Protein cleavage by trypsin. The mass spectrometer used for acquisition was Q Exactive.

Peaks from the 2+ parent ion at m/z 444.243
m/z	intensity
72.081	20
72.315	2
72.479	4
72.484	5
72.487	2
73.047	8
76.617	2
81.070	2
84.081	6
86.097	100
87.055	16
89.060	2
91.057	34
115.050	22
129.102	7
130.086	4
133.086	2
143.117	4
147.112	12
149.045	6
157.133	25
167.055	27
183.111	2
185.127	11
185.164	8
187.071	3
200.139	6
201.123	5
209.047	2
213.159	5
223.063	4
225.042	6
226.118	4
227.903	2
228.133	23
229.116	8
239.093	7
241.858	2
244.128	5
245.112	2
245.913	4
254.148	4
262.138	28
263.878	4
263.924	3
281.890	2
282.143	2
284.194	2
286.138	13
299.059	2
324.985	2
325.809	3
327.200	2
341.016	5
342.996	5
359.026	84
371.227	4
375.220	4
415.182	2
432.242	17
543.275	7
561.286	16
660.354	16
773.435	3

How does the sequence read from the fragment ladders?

The precursor has m/z 444.243 and charge 2+, which gives a neutral mass of 886.471 Da.

Stepping through the y ions from the C-terminus, beginning from water plus a proton (19.018):
y1 147.112: +128.094 = K
y2 262.138: +115.026 = D
y3 375.220: +113.082 = L/I
y4 432.242: +57.022 = G
y5 561.286: +129.044 = E
y6 660.354: +99.068 = V
y7 773.435: +113.081 = L/I
The last y ion falls 114.04 short of MH+, which corresponds to a mass that would fit N, or G + G

b series, N-terminal residue first, counted from a proton (1.007):
b? 115.050: +114.043 = a mass that would fit N, or G + G
b? 228.133: +113.083 = L/I
b? 327.200: +99.067 = V

Together the steps give (114.043 Da)LVEGLDK, with each open stretch written as its mass. Each L may be isoleucine.

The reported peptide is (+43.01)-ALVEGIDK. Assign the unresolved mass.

(+43.01)-A weighs 114.043, for the gap of 114.043.
Whole peptide: calculated 886.476 Da, measured 886.471.

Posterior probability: 90%
Peak annotations: 72.081 imm V; 84.081 imm K-NH3; 86.097 imm L/I; 87.055 a1; 115.050 b1; 129.102 y1-H2O; 130.086 y1-NH3; 147.112 y1; 185.164 int(LV-CO); 187.071 int(EG); 200.139 a2; 201.123 int(VE-CO); 213.159 int(LV); 228.133 b2; 229.116 int(VE); 244.128 y2-H2O; 245.112 y2-NH3; 262.138 y2; 286.138 int(VEG); 327.200 b3; 375.220 y3; 415.182 int(EGID); 432.242 y4; 543.275 y5-H2O; 561.286 y5; 660.354 y6; 773.435 y7